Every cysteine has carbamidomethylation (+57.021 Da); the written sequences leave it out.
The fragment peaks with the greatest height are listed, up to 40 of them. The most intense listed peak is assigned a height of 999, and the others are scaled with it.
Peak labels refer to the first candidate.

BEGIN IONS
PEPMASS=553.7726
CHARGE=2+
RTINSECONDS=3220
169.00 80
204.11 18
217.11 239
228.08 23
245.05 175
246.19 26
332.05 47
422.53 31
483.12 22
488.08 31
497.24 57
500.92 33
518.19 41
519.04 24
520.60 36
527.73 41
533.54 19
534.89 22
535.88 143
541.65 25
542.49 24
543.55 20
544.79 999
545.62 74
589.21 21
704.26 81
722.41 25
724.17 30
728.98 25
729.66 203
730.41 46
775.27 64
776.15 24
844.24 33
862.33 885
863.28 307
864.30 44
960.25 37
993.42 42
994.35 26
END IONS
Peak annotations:
217.11 a2
228.08 y2-H2O
245.05 b2
332.05 b3
497.24 y9²⁺
518.19 b5
544.79 prec-H2O²⁺
589.21 y5
704.26 y6
775.27 y7
776.15 y7 iso1
862.33 y8
863.28 y8 iso1
960.25 b9
993.42 y9
994.35 y9 iso1
Proposed peptides: {"LMSADDDLVK": "confident"}
Chemical formula: C46H79N11O18S
Mass error: -1.7 ppm
Intensity explained: 74%
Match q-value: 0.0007
Protein match: Ricin B lectin domain-containing protein (PIBRA_LOCUS8403, A0A9P0THT1)
Protein positions: 1018-1027
Neutral mass: 1105.531 Da
Order not shown by the fragments: D6-V9

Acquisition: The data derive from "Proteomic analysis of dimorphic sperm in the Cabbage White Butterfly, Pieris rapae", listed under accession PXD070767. The analysed material came from Pieris rapae rapae. Conditions of this sample: health: wild-caught adult male. Proteolysis: trypsin. MS instrument: Orbitrap Fusion Lumos | fragmentation: CID. MS2 resolution: low (0.5 m/z tolerance).